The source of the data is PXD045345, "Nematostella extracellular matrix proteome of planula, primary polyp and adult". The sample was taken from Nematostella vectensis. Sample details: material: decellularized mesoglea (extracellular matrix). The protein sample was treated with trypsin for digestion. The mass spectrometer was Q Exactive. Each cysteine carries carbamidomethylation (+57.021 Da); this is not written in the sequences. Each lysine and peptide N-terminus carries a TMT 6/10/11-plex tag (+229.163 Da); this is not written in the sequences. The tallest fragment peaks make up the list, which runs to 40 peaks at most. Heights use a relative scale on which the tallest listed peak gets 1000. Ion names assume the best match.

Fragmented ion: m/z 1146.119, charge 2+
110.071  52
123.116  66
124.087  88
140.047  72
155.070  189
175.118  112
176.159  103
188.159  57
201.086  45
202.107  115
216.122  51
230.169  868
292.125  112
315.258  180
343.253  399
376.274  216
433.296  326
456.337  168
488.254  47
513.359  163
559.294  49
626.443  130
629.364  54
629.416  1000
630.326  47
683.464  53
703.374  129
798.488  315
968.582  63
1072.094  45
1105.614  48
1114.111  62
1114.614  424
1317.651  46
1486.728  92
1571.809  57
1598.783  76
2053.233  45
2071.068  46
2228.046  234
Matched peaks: whole tag (230.169); a1+ (315.258); b1+ (343.253); y1+ (376.274); y2+ (433.296); b2+ (456.337); b3+ (513.359); b4+ (626.443); y4+ (629.416); b5+ (683.464); b6+ (798.488); precursor-CH4SO++ (1114.111)
Top hit: ILGLGDLGCCGM[Oxidation]GIPVGK
Confidence in the match: 99%
Also possible: none
Mods: oxidation on M12
Elemental formula: C93[13C]8H173N23[15N]2O28S3
Theoretical neutral mass: 2290.2253 Da
Bond coverage: 9 of 17
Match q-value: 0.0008
Order taken from the database: L7-I14, P15-V16